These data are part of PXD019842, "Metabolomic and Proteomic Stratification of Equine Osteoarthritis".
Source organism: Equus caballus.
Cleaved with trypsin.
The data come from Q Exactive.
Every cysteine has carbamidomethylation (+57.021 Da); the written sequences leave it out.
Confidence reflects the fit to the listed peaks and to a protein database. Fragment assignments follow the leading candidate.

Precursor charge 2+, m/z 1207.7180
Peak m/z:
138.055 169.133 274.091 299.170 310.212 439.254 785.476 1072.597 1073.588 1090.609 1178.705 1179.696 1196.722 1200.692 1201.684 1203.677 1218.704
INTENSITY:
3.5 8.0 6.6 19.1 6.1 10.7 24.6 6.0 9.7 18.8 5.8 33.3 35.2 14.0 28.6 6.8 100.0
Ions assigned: [(1218.70, "y11"), (1196.72, "b11"), (1200.69, "y11-H2O"), (1201.68, "y11-NH3"), (1178.71, "b11-H2O"), (1179.70, "b11-NH3")]
Best hit: [Acetyl]-LAFAARTVVKPLGFLKPSSLTR (60%)
Observed mass: 2413.421 Da